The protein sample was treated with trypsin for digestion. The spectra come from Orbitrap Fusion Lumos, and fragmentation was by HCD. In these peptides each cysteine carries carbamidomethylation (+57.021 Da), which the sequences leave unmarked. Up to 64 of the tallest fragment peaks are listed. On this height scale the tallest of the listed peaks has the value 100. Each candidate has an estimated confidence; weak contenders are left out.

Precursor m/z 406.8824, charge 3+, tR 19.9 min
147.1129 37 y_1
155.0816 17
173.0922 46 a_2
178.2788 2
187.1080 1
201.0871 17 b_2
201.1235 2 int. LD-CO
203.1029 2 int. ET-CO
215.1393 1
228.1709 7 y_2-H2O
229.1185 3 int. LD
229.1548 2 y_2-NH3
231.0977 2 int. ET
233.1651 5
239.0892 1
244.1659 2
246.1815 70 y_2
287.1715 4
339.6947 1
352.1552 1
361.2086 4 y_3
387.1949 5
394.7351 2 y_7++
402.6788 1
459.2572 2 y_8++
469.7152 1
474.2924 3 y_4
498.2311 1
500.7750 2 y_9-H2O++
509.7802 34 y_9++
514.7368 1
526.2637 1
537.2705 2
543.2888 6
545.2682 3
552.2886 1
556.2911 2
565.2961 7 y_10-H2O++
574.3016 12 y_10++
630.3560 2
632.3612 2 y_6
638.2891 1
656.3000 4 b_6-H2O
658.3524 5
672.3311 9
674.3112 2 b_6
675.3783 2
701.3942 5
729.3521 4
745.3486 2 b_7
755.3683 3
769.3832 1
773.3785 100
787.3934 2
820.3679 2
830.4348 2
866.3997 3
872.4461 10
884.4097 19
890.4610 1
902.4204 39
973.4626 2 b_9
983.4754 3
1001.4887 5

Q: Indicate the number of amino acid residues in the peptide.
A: It has 11 residues.

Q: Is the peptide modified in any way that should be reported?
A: None.

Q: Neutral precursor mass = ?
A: Evaluating 3 × (m/z − 1.00728) gives 1217.625 Da.

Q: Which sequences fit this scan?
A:
  AETERSALDVK (prob. 0.99)

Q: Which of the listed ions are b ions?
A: b2, b6, b7 and b9.

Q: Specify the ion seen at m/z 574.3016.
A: It is y_10++ at m/z 574.3016: the last 10 residues (ETERSALDVK), charge 2+.

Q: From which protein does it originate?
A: Rac GTPase-activating protein 1 (RACGAP1, Q9H0H5, Homo sapiens), residues 61 to 71.

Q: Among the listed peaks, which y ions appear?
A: y1, y2, y3, y4, y6, y7, y8, y9 and y10.